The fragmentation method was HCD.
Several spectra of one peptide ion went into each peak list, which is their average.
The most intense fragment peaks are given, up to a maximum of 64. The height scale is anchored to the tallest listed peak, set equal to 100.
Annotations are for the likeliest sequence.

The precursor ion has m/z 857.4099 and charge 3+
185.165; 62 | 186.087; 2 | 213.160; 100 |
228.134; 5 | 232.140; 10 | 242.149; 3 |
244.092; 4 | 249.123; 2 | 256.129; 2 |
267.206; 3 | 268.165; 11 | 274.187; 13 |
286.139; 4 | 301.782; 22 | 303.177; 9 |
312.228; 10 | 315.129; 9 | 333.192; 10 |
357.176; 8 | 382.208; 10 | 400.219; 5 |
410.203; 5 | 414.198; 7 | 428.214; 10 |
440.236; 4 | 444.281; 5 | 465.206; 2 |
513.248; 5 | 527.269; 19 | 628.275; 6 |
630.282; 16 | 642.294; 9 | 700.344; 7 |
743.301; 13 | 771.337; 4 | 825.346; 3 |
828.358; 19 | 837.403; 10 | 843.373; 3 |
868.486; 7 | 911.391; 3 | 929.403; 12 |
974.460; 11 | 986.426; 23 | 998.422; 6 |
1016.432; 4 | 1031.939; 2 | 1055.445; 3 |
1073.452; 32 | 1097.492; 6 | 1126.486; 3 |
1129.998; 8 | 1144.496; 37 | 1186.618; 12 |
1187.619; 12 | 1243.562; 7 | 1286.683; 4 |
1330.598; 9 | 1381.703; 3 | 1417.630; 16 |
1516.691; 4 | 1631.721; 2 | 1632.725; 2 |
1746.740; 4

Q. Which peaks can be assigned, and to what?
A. [(232.140, "y(2) +GR"), (303.177, "y(3) +A"), (440.236, "y(4) +H"), (527.269, "y(5) +S"), (642.294, "y(6) +D"), (771.337, "y(7) +E"), (828.358, "y(8) +G"), (929.403, "y(9) +T"), (465.206, "y(9)^2+"), (986.426, "y(10) +G"), (1073.452, "y(11) +S"), (1144.496, "y(12) +A"), (1243.562, "y(13) +V"), (1330.598, "y(14) +S"), (1417.630, "y(15) +S"), (1516.691, "y(16) +V"), (1631.721, "y(17) +D"), (1746.740, "y(18) +D"), (1031.939, "y(21)^2+ +ANM"), (1129.998, "y(23)^2+ +PV"), (213.160, "b(2) +IV"), (312.228, "b(3) +V"), (911.391, "y(9)-H2O"), (1055.445, "y(11)-H2O"), (1126.486, "y(12)-H2O"), (185.165, "a(2)"), (186.087, "internal AN"), (268.165, "internal PVA"), (382.208, "internal PVAN"), (513.248, "internal PVANM"), (628.275, "internal PVANMD"), (1632.725, "y(17) iso1")]

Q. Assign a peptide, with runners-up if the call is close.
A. IVVPVANMDDVSSVASGTGEDSHAGR
Reliability: near certain, 99%

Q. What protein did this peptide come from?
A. Lhr helicase/uracil glycosylase (lhr, P30015), residues 248 to 273.

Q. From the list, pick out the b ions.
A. b2 and b3.

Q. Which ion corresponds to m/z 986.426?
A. m/z 986.426 is labelled y(10), which refers to the last 10 residues (GTGEDSHAGR), charge 1+.

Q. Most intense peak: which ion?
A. The annotation at m/z 213.160 is b(2), which stands for the first 2 residues (IV), charge 1+.